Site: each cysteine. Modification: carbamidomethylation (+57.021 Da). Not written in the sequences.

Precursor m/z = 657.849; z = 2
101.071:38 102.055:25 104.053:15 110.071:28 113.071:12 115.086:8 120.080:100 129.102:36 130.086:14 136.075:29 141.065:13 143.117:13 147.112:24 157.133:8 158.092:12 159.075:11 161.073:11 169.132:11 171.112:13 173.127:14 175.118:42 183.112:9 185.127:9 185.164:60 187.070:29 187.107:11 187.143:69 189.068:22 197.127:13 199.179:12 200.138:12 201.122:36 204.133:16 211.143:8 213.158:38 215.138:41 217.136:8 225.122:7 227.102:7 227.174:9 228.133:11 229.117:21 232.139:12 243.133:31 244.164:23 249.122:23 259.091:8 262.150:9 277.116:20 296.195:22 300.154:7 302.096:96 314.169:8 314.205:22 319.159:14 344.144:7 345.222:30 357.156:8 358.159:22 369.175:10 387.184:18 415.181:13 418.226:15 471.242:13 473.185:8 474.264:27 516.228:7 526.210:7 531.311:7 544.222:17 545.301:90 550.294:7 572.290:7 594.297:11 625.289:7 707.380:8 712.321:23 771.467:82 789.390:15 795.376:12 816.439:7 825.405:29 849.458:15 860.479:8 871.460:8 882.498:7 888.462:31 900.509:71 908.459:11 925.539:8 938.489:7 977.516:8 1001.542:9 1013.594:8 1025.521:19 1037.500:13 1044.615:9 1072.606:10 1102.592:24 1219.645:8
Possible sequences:
  ADDLELIAELGR	99%
Modifications: none; Explained intensity: 33%; Backbone bonds with an ion: 9 of 11; Protein match: mitogen-activated protein kinase kinase (MAP2K6, A0A671YP87); Protein's organism: Sparus aurata; Observed mass: 1313.683 Da
Identified fragments:
102.06 → imm. E
158.09 → y1-NH3
159.08 → a2
175.12 → y1
187.07 → b2
232.14 → y2
300.15 → int. ELG
302.10 → b3
314.17 → int. IAE
344.14 → int. DDL
345.22 → y3
358.16 → int. DLE
387.18 → a4
415.18 → b4
471.24 → int. DLEL
473.19 → int. DDLE
474.26 → y4
516.23 → a5
526.21 → b5-H2O
544.22 → b5
545.30 → y5
771.47 → y7
882.50 → y8-H2O
900.51 → y8
1013.59 → y9

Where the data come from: The origin of the sample is Sparus aurata. Conditions of this sample: material: skin mucus; treatment: hypoxia. Protein digestion was performed with trypsin. Run on Q Exactive.